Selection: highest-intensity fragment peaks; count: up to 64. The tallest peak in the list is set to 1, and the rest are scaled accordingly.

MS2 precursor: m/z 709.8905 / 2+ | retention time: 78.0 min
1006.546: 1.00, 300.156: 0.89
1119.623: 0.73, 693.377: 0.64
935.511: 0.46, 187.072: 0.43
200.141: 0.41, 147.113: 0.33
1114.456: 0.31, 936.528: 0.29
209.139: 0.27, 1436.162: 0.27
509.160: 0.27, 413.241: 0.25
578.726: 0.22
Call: DALLAELSTTKEK, probability 0.99
PTMs: none
Chemical formula: C61H107N15O23
Monoisotopic mass: 1417.7664 Da
Precursor mass error: +0.0 ppm
Intensity explained: 70%
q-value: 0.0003
Source protein: Early endosome antigen 1 (Eea1, Q8BL66)
Position in protein: 849-861
Organism: Mus musculus
Measured neutral mass: 1417.766 Da
Peak identities:
- y1, 147.113
- b2, 187.072
- b3, 300.156
- b4, 413.241
- y6, 693.377
- y8, 935.511
- y9, 1006.546
- y10, 1119.623

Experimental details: The sample was sourced from Mus musculus. Enzyme used for proteolysis: trypsin. Fragmentation was carried out by HCD, with Orbitrap Exploris 480 as the instrument.